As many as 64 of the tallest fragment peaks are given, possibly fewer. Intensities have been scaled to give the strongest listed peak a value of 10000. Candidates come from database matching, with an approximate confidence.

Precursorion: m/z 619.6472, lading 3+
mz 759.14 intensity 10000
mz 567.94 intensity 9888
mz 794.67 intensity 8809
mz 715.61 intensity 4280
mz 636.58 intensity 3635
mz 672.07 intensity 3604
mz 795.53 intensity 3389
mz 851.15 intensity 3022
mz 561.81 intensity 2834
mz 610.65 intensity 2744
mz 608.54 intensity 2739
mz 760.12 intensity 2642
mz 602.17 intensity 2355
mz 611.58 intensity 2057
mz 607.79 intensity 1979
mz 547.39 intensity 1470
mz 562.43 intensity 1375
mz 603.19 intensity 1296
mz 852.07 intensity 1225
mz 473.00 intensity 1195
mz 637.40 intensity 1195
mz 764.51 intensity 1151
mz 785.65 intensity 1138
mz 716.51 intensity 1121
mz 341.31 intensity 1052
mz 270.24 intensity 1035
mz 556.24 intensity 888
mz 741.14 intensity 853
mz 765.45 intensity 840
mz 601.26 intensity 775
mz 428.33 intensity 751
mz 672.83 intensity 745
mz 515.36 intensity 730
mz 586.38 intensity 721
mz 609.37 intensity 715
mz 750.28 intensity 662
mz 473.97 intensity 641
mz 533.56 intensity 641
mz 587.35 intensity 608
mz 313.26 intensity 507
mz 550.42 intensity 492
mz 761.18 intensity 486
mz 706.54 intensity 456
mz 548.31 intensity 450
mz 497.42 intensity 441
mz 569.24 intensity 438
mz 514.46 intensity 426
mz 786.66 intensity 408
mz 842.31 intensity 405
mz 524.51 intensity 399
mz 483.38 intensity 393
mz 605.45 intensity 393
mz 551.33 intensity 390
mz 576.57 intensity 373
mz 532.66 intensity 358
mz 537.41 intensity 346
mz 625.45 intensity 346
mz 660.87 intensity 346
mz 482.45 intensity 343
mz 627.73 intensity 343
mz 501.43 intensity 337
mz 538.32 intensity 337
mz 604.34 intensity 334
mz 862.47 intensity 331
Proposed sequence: GVIASSAGNHAQGVAMSATK
Conf.: almost certain, 99%
Modifications: none; Elemental formula: C76H129N25O27S; Precursor mass error: -0.7 ppm; Intensity explained: 60%; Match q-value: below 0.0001; Observed mass: 1855.920 Da; Order not fixed by the main ion series: G1-V2, N9-H10, G13-V14, M16-K20
Annotation:
mz 759.14 intensity 10000 y16²⁺
mz 567.94 intensity 9888 y18³⁺
mz 794.67 intensity 8809 y17²⁺
mz 715.61 intensity 4280 y15²⁺
mz 636.58 intensity 3635 y13²⁺
mz 672.07 intensity 3604 y14²⁺
mz 795.53 intensity 3389 none
mz 851.15 intensity 3022 y18²⁺
mz 561.81 intensity 2834 none
mz 610.65 intensity 2744 none
mz 608.54 intensity 2739 y6
mz 760.12 intensity 2642 none
mz 602.17 intensity 2355 none
mz 611.58 intensity 2057 none
mz 607.79 intensity 1979 y12²⁺
mz 547.39 intensity 1470 b12²⁺
mz 562.43 intensity 1375 none
mz 603.19 intensity 1296 none
mz 852.07 intensity 1225 none
mz 473.00 intensity 1195 none
mz 637.40 intensity 1195 none
mz 764.51 intensity 1151 y8
mz 785.65 intensity 1138 y17-H2O²⁺
mz 716.51 intensity 1121 none
mz 341.31 intensity 1052 b4
mz 270.24 intensity 1035 b3
mz 556.24 intensity 888 none
mz 741.14 intensity 853 none
mz 765.45 intensity 840 none
mz 601.26 intensity 775 none
mz 428.33 intensity 751 b5
mz 672.83 intensity 745 none
mz 515.36 intensity 730 b6
mz 586.38 intensity 721 b7
mz 609.37 intensity 715 y6 iso1
mz 750.28 intensity 662 none
mz 473.97 intensity 641 none
mz 533.56 intensity 641 none
mz 587.35 intensity 608 none
mz 313.26 intensity 507 none
mz 550.42 intensity 492 none
mz 761.18 intensity 486 none
mz 706.54 intensity 456 none
mz 548.31 intensity 450 none
mz 497.42 intensity 441 none
mz 569.24 intensity 438 none
mz 514.46 intensity 426 none
mz 786.66 intensity 408 none
mz 842.31 intensity 405 none
mz 524.51 intensity 399 none
mz 483.38 intensity 393 b11²⁺
mz 605.45 intensity 393 none
mz 551.33 intensity 390 none
mz 576.57 intensity 373 none
mz 532.66 intensity 358 none
mz 537.41 intensity 346 y5
mz 625.45 intensity 346 none
mz 660.87 intensity 346 b15²⁺
mz 482.45 intensity 343 y10²⁺
mz 627.73 intensity 343 none
mz 501.43 intensity 337 none
mz 538.32 intensity 337 none
mz 604.34 intensity 334 none
mz 862.47 intensity 331 none

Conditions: Organisms in this study: Bathymodiolus thermophilus and Bathymodiolus azoricus. Experimental condition: material: gill tissue. Proteolysis was carried out with trypsin. Fragment m/z values are accurate only to about 0.5.